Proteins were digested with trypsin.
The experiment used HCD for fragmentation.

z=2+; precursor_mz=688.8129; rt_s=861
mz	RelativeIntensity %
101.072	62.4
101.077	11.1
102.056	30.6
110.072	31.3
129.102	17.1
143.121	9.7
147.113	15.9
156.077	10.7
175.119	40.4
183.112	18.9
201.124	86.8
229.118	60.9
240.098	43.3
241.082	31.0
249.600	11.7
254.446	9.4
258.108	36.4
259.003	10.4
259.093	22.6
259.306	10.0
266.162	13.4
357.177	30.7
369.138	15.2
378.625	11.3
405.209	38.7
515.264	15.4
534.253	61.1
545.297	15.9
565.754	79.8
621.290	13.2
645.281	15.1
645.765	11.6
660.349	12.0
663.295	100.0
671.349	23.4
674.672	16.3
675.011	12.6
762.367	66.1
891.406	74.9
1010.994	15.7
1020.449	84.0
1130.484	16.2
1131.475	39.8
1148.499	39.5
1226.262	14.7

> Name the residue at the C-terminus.
R = arginine.

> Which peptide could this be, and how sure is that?
VEQEEVEETER [99%]

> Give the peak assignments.
175.119  y1
405.209  y3
534.253  y4
663.295  y5
762.367  y6
891.406  y7
1020.449  y8
1148.499  y9
229.118  b2
357.177  b3
645.281  y5-18
1131.475  y9-17
565.754  y9-18^2
201.124  a2
240.098  internal EQ-18
241.082  internal EE-18
258.108  internal EQ
259.093  internal EE
101.072  immonium Q
102.056  immonium E

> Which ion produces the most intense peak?
The ion y5 accounts for m/z 663.295: the last 5 residues (EETER), charge 1+.

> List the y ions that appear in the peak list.
y1, y3, y4, y5, y6, y7, y8 and y9.

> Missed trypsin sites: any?
No missed cleavages.

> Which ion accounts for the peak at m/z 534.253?
The ion y4 gives the peak at m/z 534.253; it corresponds to the last 4 residues (ETER), charge 1+.